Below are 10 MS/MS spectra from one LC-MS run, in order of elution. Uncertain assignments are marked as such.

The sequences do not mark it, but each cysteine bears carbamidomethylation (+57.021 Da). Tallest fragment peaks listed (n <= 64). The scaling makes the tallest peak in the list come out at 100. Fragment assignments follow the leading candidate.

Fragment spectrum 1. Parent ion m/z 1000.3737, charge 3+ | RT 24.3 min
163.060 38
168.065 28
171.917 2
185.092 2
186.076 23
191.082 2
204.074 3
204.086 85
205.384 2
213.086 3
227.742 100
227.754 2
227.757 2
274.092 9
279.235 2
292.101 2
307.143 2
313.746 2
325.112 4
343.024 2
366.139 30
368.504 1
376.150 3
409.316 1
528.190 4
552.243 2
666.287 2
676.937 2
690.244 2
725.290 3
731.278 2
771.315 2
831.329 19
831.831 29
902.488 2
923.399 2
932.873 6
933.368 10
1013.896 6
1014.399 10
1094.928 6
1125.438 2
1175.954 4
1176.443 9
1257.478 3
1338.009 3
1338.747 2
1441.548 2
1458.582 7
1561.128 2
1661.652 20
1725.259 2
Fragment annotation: y2 +CK 307.143, y5 +GST 552.243, y6 +N 666.287, y8 +AW 923.399, b2 +DP 213.086, b3 +Y 376.150, a2 185.092, HexNAc-2H2O 168.065, HexNAc-H2O 186.076, HexNAc 204.086, HexHexNAc 366.139, Hex2HexNAc 528.190, Y1++ 831.329, Y2++ 932.873, Y3++ 1013.896, Y4++ 1094.928, Y5++ 1175.954, Y0 1458.582, Y1 1661.652, Y1++ isotope 831.831, Y2++ isotope 933.368, Y3++ isotope 1014.399
Proposed peptides:
1. DPYCAWNGSTCK with an N-glycan of about 1541 Da, composition not settled - very likely
Measured neutral mass: 2998.099 Da

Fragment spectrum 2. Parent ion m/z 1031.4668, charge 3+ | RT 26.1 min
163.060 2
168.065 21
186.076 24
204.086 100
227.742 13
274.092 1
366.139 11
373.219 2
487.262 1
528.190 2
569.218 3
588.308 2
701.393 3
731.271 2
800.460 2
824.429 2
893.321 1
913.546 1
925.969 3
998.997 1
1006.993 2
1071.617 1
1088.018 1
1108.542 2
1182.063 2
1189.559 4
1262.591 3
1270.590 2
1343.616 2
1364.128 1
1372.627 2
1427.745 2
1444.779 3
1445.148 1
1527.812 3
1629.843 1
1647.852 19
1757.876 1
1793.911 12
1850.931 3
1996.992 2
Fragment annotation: y3 +PTR 373.219, y4 +N 487.262, y5 +T 588.308, y6 +I 701.393, y7 +V 800.460, y8 +L 913.546, y10 +GT 1071.617, HexNAc-2H2O 168.065, HexNAc-H2O 186.076, HexNAc 204.086, HexHexNAc 366.139, Hex2HexNAc 528.190, Y1++ 824.429, Y2++ 925.969, Y2+Fuc++ 998.997, Y3++ 1006.993, Y4++ 1088.018, Y0 1444.779, Y1 1647.852, Y1+Fuc 1793.911, Y2 1850.931, Y2+Fuc 1996.992
Proposed peptides:
1. AN[Glycan:HexNAc5Hex3Fuc1]STGTLVITNPTR - very likely
Modifications: an N-glycan of composition HexNAc5Hex3Fuc1 on N2
Formula: C124H210N24O66
Calculated monoisotopic mass: 3091.3814 Da
Matched intensity: 82%
Measured neutral mass: 3091.379 Da

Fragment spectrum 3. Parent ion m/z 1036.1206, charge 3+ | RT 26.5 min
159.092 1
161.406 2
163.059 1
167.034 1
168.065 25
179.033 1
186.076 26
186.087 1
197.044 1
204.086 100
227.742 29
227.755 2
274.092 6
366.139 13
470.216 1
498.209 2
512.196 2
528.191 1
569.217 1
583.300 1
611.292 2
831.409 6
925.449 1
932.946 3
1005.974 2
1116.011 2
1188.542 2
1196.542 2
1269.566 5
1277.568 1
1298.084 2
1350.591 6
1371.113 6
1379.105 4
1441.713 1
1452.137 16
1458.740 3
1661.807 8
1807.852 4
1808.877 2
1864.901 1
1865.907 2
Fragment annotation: b4 498.209, b5 +L 611.292, b8 +SNL 925.449, y8-NH3 831.409, a4 470.216, a5 583.300, HexNAc-2H2O 168.065, HexNAc-H2O 186.076, HexNAc 204.086, HexHexNAc 366.139, HexHexNAcFuc 512.196, Hex2HexNAc 528.191, Y2++ 932.946, Y2+Fuc++ 1005.974, Y0 1458.740, Y1 1661.807, Y1+Fuc 1807.852, Y2 1864.901, internal NA 186.087, imm. W 159.092, Y2 isotope 1865.907
Proposed peptides:
1. SSWHLSNLN[Glycan:HexNAc5Hex3Fuc1]ATTK - very likely
Modifications: an N-glycan of composition HexNAc5Hex3Fuc1 on N9
Formula: C127H204N24O65
Calculated monoisotopic mass: 3105.3395 Da
Matched intensity: 69%
Measured neutral mass: 3105.340 Da

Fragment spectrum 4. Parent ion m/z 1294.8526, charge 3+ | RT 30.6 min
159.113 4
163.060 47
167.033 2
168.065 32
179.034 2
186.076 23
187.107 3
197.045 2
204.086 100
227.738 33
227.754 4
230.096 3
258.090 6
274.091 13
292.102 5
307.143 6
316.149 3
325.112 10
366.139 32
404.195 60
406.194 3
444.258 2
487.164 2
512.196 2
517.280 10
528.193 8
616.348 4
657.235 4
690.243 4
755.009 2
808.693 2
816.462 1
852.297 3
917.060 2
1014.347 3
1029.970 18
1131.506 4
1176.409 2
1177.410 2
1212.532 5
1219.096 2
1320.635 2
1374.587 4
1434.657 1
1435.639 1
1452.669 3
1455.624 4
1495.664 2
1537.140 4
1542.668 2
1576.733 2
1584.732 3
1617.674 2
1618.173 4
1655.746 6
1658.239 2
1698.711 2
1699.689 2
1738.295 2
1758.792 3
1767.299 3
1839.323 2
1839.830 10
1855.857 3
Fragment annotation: y2 +CK 307.143, y3 +P 404.195, y4 +I 517.280, y5 +V 616.348, y7 +TV 816.462, b2 +SV 187.107, b3 +E 316.149, b13 1452.669, b13-H2O 1434.657, b13-NH3 1435.639, a2 159.113, HexNAc-2H2O 168.065, HexNAc-H2O 186.076, HexNAc 204.086, HexHexNAc 366.139, Hex2HexNAc 528.193, Y3+++ 808.693, Y1++ 1029.970, Y2++ 1131.506, Y3++ 1212.532, Y5++ 1374.587, Y0 1855.857, internal PC-CO 230.096, internal PC 258.090
Proposed peptides:
1. SVEFTSCNDTVVIPCK carrying about 2027 Da of N-glycan of unsettled composition - very likely
Measured neutral mass: 3881.536 Da

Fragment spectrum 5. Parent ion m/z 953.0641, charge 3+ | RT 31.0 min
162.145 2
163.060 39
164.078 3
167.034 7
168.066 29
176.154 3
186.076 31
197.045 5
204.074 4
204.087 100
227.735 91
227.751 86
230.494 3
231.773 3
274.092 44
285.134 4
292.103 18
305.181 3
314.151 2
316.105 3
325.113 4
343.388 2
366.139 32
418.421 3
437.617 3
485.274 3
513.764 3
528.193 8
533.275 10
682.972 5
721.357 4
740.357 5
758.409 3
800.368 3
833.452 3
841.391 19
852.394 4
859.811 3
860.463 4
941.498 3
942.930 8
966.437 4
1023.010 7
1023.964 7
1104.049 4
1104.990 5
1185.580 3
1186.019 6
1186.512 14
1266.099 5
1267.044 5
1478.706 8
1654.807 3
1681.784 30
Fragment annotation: y3 +GTK 305.181, y5 +PM 533.275, y7 +TS 721.357, y8 +M 852.394, y9 +N 966.437, b8-H2O 841.391, HexNAc-2H2O 168.066, HexNAc-H2O 186.076, HexNAc 204.087, HexHexNAc 366.139, Hex2HexNAc 528.193, Y3+++ 682.972, Y2++ 942.930, Y3++ 1023.964, Y4++ 1104.990, Y5++ 1186.019, Y0 1478.706, Y1 1681.784, Y5++ isotope 1186.512
Proposed peptides:
1. GDLNINMTSPMGTK plus an N-glycan near 1378 Da; its composition is open - very likely
Measured neutral mass: 2856.170 Da

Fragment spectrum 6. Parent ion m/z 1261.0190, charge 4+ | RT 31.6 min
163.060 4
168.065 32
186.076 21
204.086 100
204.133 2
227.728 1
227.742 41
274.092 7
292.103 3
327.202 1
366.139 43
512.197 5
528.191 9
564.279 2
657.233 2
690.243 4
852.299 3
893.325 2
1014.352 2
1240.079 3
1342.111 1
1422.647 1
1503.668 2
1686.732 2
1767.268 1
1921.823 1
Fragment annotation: no assignments
Proposed peptides: unassigned
Measured neutral mass: 5040.047 Da

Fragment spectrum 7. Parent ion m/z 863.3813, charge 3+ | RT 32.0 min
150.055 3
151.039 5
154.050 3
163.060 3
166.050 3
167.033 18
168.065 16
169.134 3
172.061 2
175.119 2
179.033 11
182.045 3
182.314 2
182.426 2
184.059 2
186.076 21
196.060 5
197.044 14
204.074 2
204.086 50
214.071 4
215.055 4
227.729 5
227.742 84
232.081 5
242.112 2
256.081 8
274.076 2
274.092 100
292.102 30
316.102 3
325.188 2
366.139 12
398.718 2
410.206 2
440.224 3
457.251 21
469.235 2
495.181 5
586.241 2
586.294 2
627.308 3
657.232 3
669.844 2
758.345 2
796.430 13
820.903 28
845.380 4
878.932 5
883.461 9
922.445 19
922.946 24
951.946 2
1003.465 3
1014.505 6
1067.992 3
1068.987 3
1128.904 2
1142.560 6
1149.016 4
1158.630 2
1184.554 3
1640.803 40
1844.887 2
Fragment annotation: y1 +R 175.119, y4 +PQG 457.251, y5 +E 586.294, y7 +PL 796.430, y7++ 398.718, y8 +S 883.461, y9 +M 1014.505, y10 +Q 1142.560, y12++ +PV 669.844, b7 627.308, b8 +M 758.345, b9 +S 845.380, b12 +PLE 1184.554, y4-NH3 440.224, HexNAc-2H2O 168.065, HexNAc-H2O 186.076, HexNAc 204.086, NeuAc-H2O 274.092, NeuAc 292.102, HexHexNAc 366.139, HexHexNAcNeuAc 657.232, Y0++ 820.903, Y1++ 922.445, Y0 1640.803, internal SGP 242.112, internal PVQ 325.188, Y1++ isotope 922.946
Proposed peptides:
1. ASSGPVQMSPLEPQGR, carrying O-linked sugar of composition HexNAc1Hex1NeuAc2 (+947.323 Da) at an undetermined site - very likely
Measured neutral mass: 2587.122 Da

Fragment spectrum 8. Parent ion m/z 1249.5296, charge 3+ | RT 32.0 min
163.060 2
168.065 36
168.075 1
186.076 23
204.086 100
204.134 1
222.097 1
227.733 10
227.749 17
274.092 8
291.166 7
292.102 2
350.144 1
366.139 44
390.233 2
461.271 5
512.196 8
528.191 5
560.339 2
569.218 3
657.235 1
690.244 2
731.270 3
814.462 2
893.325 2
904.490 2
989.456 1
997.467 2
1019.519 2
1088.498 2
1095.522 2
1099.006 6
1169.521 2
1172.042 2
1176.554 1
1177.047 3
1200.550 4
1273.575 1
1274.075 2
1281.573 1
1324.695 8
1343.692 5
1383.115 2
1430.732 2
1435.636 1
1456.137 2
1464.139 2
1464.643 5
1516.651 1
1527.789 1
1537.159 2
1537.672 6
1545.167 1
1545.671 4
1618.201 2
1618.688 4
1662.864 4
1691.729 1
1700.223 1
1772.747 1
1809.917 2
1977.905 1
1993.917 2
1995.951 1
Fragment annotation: y2 +GK 204.134, y3 +S 291.166, y4 +V 390.233, y5 +A 461.271, y6 +V 560.339, y9 +ACL 904.490, y10 +D 1019.519, y13 +PNL 1343.692, y14 +S 1430.732, b7-NH3 731.270, b14-NH3 1516.651, HexNAc-2H2O 168.065, HexNAc-H2O 186.076, HexNAc 204.086, HexHexNAc 366.139, HexHexNAcFuc 512.196, Hex2HexNAc 528.191, Y0++ 997.467, Y1++ 1099.006, Y1+Fuc++ 1172.042, Y2++ 1200.550, Y2+Fuc++ 1273.575, Y3++ 1281.573, Y0 1993.917, Y2+Fuc++ isotope 1274.075
Proposed peptides:
1. TNSTCSPNLDACLVAVSGK, glycosylated (about 1753 Da of glycan, composition uncertain) - very likely
Measured neutral mass: 3745.567 Da

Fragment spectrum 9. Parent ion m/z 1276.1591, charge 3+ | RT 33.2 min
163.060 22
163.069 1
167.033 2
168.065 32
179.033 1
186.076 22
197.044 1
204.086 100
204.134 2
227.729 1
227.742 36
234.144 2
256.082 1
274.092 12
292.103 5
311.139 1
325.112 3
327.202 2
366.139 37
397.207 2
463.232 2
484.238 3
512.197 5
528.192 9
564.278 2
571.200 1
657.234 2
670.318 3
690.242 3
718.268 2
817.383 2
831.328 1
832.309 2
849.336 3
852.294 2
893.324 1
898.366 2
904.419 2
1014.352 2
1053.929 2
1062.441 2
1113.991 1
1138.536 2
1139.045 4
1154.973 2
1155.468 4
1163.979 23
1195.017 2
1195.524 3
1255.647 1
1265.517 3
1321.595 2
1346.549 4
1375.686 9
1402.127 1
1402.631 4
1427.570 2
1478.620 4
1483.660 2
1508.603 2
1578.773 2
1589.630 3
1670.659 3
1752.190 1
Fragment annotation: y2 +SK 234.144, y3 +Y 397.207, y4 +S 484.238, y5 +W 670.318, y6 +F 817.383, y7 +S 904.419, b7 849.336, b5-NH3 571.200, b6-NH3 718.268, b7-H2O 831.328, b7-NH3 832.309, HexNAc-2H2O 168.065, HexNAc-H2O 186.076, HexNAc 204.086, HexHexNAc 366.139, Hex2HexNAc 528.192, Y0++ 1062.441, Y1++ 1163.979, Y2++ 1265.517, Y3++ 1346.549, Y4++ 1427.570, Y5++ 1508.603
Proposed peptides:
1. QSEENFNPNCSFWSYSK, glycosylated (about 1703 Da of glycan, composition uncertain) - very likely
Measured neutral mass: 3825.455 Da

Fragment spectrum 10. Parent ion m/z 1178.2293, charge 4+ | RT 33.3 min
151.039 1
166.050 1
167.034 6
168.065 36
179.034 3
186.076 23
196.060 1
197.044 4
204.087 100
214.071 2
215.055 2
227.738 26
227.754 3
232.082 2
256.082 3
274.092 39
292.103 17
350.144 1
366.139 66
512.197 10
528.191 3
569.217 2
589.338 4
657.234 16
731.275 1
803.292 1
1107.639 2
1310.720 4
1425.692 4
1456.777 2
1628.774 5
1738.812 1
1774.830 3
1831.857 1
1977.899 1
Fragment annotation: no assignments
Proposed peptides: unassigned
Measured neutral mass: 4708.888 Da

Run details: The protease used was trypsin. Spectra were acquired by HCD fragmentation.